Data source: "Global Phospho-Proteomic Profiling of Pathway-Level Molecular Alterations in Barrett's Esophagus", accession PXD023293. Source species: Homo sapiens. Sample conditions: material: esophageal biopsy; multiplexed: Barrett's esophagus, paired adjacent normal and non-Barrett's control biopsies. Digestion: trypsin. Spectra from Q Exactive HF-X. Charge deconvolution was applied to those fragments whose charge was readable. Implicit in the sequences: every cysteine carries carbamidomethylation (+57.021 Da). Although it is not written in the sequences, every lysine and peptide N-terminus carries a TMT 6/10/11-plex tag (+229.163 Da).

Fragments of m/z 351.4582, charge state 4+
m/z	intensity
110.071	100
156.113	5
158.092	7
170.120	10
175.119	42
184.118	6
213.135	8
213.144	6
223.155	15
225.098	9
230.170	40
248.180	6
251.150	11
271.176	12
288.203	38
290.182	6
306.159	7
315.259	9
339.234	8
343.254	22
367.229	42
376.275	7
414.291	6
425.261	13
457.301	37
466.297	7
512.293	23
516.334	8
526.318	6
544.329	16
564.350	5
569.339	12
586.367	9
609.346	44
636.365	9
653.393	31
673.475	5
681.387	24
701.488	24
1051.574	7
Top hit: INSHLPSHIR (0.99)
Formula: C59[13C]4H104N19[15N]O16
Monoisotopic mass: 1401.8044 Da
Precursor mass error: -0.5 ppm
Matched intensity: 73%
Taxon: Homo sapiens
Observed mass: 1401.804 Da
Stretches of unproven order: none
Peak identities: {"110.071": "immonium H", "158.092": "y(1)-NH3", "175.119": "y(1)", "213.135": "y(3)(2+)", "223.155": "internal HL-CO", "225.098": "internal SH", "230.170": "cleaved tag", "251.150": "internal HL", "271.176": "y(2)-NH3", "288.203": "y(2)", "315.259": "a(1)", "343.254": "b(1)", "425.261": "y(3)", "457.301": "b(2)", "512.293": "y(4)", "516.334": "a(3)", "526.318": "b(3)-H2O", "544.329": "b(3)", "609.346": "y(5)", "653.393": "a(4)", "681.387": "b(4)"}